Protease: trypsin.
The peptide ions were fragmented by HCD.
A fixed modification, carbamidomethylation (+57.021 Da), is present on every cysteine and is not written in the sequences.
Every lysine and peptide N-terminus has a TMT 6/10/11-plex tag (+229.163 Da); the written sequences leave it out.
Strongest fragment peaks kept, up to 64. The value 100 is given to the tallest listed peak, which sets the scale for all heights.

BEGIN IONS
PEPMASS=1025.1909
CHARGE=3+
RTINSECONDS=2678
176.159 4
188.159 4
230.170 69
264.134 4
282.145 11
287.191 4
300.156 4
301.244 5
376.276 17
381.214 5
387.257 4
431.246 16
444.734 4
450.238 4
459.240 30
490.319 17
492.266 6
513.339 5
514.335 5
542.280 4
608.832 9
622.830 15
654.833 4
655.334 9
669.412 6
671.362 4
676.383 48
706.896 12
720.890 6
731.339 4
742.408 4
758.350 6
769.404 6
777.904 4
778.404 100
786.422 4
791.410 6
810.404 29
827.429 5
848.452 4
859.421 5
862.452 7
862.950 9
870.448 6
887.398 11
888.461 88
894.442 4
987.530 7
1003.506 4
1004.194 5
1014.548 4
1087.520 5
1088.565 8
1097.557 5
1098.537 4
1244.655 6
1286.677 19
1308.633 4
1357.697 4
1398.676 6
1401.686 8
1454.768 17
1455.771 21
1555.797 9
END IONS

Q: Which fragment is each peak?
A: 376.276 [y1 +K], 490.319 [y2 +N], 676.383 [y4 +GE], 791.410 [y5 +D], 888.461 [y6 +P], 444.734 [y6(2+)], 987.530 [y7 +V], 1286.677 [y10 +PTT], 1454.768 [y12 +PA], 287.191 [b1 +G], 459.240 [b3 +GD], 654.833 [b8(2+)], 810.404 [b11(2+) +PVD], 894.442 [b13(2+) +PA], 870.448 [y6-18], 542.280 [b4-64], 758.350 [b6-64], 887.398 [b7-64], 1244.655 [b8-64], 1555.797 [b11-64], 431.246 [a3], 282.145 [internal PTT-18], 300.156 [internal PTT], 669.412 [internal KPVD], 230.170 [intact tag], 1455.771 [y12 M+1]

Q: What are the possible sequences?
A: GGDM(ox)SEEKPVDPAPTTVPDGENK - 99%